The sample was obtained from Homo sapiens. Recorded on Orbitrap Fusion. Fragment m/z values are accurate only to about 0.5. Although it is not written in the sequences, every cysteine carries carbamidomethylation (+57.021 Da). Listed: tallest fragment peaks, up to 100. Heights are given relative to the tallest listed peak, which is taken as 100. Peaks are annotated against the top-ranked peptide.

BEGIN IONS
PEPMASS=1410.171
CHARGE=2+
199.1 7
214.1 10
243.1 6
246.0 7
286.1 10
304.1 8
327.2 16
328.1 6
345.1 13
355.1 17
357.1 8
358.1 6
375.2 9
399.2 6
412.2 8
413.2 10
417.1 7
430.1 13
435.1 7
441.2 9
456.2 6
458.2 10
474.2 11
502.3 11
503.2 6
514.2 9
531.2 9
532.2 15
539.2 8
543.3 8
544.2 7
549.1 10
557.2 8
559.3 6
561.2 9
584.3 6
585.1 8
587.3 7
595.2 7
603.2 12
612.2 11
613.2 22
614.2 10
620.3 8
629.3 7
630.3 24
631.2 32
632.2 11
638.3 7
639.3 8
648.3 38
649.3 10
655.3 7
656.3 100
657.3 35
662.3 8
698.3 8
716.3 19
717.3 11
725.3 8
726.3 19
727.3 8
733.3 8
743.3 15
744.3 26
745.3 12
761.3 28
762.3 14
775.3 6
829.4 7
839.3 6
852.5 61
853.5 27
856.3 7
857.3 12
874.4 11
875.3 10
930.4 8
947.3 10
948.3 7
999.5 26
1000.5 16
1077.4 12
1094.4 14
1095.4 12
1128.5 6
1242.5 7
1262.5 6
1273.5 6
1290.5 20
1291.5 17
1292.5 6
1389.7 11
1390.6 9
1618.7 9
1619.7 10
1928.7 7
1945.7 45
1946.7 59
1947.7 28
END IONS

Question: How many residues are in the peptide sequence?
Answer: Its length is 25 residues.

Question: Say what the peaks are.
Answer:
| m/z | ion |
|---|---|
| 430.1 | y(3) |
| 559.3 | y(4) |
| 656.3 | y(5) |
| 852.5 | y(7) |
| 999.5 | y(8) |
| 1128.5 | y(9) |
| 1242.5 | y(10) |
| 1389.7 | y(11) |
| 1618.7 | y(14) |
| 1945.7 | y(17) |
| 304.1 | b(3) |
| 435.1 | b(4) |
| 549.1 | b(5) |
| 648.3 | b(6) |
| 761.3 | b(7) |
| 874.4 | b(8) |
| 412.2 | y(3)-H2O |
| 413.2 | y(3)-NH3 |
| 638.3 | y(5)-H2O |
| 639.3 | y(5)-NH3 |
| 286.1 | b(3)-H2O |
| 417.1 | b(4)-H2O |
| 531.2 | b(5)-H2O |
| 532.2 | b(5)-NH3 |
| 630.3 | b(6)-H2O |
| 631.2 | b(6)-NH3 |
| 743.3 | b(7)-H2O |
| 744.3 | b(7)-NH3 |
| 856.3 | b(8)-H2O |
| 857.3 | b(8)-NH3 |
| 620.3 | a(6) |
| 733.3 | a(7) |
| 632.2 | b(6)-NH3 isotope |
| 649.3 | b(6) isotope |
| 657.3 | y(5) isotope |
| 745.3 | b(7)-NH3 isotope |
| 762.3 | b(7) isotope |
| 853.5 | y(7) isotope |
| 1000.5 | y(8) isotope |
| 1390.6 | y(11) isotope |
| 1619.7 | y(14) isotope |
| 1946.7 | y(17) isotope |

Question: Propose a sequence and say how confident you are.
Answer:
- SSEMNVLIPTEGGDFNEFPVPEQFK(+8.01) - 0.99

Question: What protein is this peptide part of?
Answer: Adenylyl cyclase-associated protein 1 (CAP1, Q01518), residues 434 to 458.

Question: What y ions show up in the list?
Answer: y3, y4, y5, y7, y8, y9, y10, y11, y14 and y17.

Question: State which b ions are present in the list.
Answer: b3, b4, b5, b6, b7 and b8.